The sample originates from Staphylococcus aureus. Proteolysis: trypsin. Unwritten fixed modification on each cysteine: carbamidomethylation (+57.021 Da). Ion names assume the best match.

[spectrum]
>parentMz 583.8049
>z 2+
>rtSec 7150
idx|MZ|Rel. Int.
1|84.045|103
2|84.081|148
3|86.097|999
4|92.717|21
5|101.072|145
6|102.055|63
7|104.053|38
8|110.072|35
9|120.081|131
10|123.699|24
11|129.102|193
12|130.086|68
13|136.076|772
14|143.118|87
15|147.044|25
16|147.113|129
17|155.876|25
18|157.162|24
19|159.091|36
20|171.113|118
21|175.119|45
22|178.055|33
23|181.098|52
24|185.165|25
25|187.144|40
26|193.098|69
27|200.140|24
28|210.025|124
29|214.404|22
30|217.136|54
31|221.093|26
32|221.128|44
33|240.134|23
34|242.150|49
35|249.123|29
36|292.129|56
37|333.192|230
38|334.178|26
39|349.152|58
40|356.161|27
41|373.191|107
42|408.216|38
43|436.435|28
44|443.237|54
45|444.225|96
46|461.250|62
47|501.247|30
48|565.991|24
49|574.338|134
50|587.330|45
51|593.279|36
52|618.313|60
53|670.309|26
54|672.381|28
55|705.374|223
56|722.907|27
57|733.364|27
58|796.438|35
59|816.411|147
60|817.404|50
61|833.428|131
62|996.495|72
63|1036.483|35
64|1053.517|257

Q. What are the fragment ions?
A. y1 +K = 147.113; y2 +W = 333.192; y3 +Q = 461.250; y4 +L = 574.338; y5 +M = 705.374; y6 +Q = 833.428; y7 +Y = 996.495; y8 +G = 1053.517; b2 +IG = 171.113; b3 +Y = 334.178; b5 +QM = 593.279; y1-H2O = 129.102; y1-NH3 = 130.086; y3-H2O = 443.237; y8-NH3 = 1036.483; b4-H2O = 444.225; b7-H2O = 816.411; a2 = 143.118; internal GY-CO = 193.098; internal GY = 221.093; internal LQ = 242.150; internal YQ = 292.129; internal GYQ = 349.152; internal QML = 373.191; internal QMLQ = 501.247; imm Q-NH3 = 84.045; imm K-NH3 = 84.081; imm L/I = 86.097; imm Q = 101.072; imm M = 104.053; imm Y = 136.076; imm W = 159.091

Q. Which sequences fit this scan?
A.
#1 IGYQMLQWK, 0.99

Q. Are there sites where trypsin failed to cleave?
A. No, none.

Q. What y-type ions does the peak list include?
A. y1, y2, y3, y4, y5, y6, y7 and y8.